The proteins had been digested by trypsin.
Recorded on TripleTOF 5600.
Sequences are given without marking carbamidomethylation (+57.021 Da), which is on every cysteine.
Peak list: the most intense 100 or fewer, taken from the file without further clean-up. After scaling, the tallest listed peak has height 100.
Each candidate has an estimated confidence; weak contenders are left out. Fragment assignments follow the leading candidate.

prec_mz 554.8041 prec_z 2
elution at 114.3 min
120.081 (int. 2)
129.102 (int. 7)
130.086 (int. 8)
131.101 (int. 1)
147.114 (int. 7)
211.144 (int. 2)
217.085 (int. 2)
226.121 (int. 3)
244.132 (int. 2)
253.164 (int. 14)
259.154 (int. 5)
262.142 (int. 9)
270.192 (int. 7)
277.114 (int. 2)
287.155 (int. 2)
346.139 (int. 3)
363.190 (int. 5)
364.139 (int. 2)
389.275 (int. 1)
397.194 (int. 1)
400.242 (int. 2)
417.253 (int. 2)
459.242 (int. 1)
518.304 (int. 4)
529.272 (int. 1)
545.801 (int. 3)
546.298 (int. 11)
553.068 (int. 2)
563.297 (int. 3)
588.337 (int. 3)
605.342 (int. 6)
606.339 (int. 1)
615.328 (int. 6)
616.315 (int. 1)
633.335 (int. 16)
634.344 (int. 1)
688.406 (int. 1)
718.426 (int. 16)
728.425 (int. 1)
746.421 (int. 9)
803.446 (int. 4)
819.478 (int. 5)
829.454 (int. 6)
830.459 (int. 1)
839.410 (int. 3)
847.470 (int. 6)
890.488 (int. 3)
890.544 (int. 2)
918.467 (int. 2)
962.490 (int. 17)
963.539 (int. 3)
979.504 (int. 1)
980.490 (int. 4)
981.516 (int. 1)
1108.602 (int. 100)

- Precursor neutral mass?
  Using (m/z − 1.00728) × 2, the mass is 1107.594 Da.

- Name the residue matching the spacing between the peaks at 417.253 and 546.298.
  The two peaks differ by 129.045; this matches glutamate (E), residue mass 129.043.

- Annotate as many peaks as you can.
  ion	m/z
y1 +K	147.114
y2 +D	262.142
y3 +T	363.190
y5 +SL	563.297
y7 +FE	839.410
b2 +IR	270.192
b3 +F	417.253
b4 +E	546.298
b5 +S	633.335
b6 +L	746.421
b7 +T	847.470
b8 +D	962.490
y1-18	129.102
y1-17	130.086
y2-18	244.132
y4-17	459.242
b2-17	253.164
b3-17	400.242
b4-17	529.272
b5-18	615.328
b5-17	616.315
b7-18	829.454
a5	605.342
a6	718.426
p-18^2+	545.801
p	1108.602
imm(F)	120.081
a5 isotope	606.339
b5 isotope	634.344
b7-18 isotope	830.459

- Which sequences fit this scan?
    IRFESLTDK [99%]

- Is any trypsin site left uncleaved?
  1: after R2.

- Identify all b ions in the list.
  b2, b3, b4, b5, b6, b7 and b8.

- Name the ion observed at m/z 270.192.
  The peak at m/z 270.192 belongs to b2, i.e. the first 2 residues (IR), charge 1+.

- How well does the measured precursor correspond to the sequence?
  That is an error of +1.1 ppm, since the calculated m/z is 554.8035.